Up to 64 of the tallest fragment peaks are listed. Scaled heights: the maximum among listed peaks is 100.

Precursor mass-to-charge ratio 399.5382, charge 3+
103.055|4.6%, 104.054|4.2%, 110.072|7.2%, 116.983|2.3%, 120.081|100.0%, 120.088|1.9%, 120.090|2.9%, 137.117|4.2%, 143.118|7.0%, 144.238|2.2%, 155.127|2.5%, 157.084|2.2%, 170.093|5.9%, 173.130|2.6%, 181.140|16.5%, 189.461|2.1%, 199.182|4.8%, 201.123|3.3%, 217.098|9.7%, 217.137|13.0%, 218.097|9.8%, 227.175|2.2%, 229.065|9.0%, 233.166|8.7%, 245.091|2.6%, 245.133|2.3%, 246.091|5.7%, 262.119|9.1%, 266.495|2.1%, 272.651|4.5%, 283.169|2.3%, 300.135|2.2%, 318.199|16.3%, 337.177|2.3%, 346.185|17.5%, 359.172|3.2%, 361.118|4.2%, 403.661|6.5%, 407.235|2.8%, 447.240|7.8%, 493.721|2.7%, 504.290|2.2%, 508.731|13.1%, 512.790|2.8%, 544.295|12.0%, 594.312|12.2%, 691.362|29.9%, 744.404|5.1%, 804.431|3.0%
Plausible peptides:
* FNMIPFEHR[+6.0201] [0.99]
Modifications: a heavy SILAC label on R9
Chemical formula: C49[13C]6H79N15O13S
Monoisotopic mass: 1195.5904 Da
Precursor mass error: +2.0 ppm
Intensity explained: 68%
Bond coverage: 6 of 8
From protein: Rho GTPase-activating protein 10 (ARHGAP10, A1A4S6)
Location: 300-308
Precursor neutral mass: 1195.593 Da
Fragment assignments:
ion	m/z
immonium F	120.081
y5	691.362
y5++	346.185
y1	181.140
y2	318.199
b8++	508.731
int(MI-CO)	217.137
y4	594.312
int(NM-CO)	218.097
b2	262.119
y3	447.240
immonium H	110.072
int(NM)	246.091
immonium M	104.054
int(NMI)	359.172
b2-NH3	245.091
int(MI)	245.133
y5-H2O++	337.177

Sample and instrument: The analysed material came from Homo sapiens. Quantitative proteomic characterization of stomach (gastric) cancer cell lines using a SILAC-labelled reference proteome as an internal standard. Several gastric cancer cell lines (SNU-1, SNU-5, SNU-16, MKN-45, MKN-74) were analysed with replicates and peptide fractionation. Conditions of this sample: strain: SNU-16; material: cells; health: stomach cancer; fraction: fraction 6. Protease: trypsin. Data were collected with HCD fragmentation on Q Exactive.